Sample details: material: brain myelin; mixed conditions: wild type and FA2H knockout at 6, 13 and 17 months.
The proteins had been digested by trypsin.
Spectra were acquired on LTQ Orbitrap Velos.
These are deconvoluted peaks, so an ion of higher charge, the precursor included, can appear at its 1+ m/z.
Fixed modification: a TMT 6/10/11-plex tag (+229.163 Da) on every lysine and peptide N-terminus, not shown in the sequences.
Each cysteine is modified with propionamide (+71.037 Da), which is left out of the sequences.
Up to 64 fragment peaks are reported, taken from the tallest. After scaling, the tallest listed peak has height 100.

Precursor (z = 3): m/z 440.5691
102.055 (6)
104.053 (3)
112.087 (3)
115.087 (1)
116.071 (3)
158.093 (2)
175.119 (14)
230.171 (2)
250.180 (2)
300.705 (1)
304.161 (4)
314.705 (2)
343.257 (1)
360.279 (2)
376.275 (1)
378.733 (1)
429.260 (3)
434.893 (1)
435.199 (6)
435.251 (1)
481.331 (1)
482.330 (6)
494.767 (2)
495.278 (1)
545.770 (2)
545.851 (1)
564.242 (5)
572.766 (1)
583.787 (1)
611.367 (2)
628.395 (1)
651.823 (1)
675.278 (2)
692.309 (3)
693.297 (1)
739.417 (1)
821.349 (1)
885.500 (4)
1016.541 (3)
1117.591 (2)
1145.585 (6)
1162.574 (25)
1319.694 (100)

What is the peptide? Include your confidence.
LREQEMER [99%]

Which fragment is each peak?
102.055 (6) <imm. E>
104.053 (3) <imm. M>
112.087 (3) <imm. R-NH3>
115.087 (1) <?>
116.071 (3) <?>
158.093 (2) <y1-NH3>
175.119 (14) <y1>
230.171 (2) <intact tag>
250.180 (2) <b2++>
300.705 (1) <?>
304.161 (4) <y2>
314.705 (2) <b3++>
343.257 (1) <b1>
360.279 (2) <?>
376.275 (1) <?>
378.733 (1) <b4++>
429.260 (3) <?>
434.893 (1) <precursor-NH3+++>
435.199 (6) <y3>
435.251 (1) <?>
481.331 (1) <?>
482.330 (6) <b2-NH3>
494.767 (2) <?>
495.278 (1) <?>
545.770 (2) <?>
545.851 (1) <?>
564.242 (5) <y4>
572.766 (1) <?>
583.787 (1) <?>
611.367 (2) <b3-NH3>
628.395 (1) <b3>
651.823 (1) <?>
675.278 (2) <y5-NH3>
692.309 (3) <y5>
693.297 (1) <?>
739.417 (1) <b4-NH3>
821.349 (1) <y6>
885.500 (4) <b5>
1016.541 (3) <b6>
1117.591 (2) <a7>
1145.585 (6) <b7>
1162.574 (25) <?>
1319.694 (100) <precursor>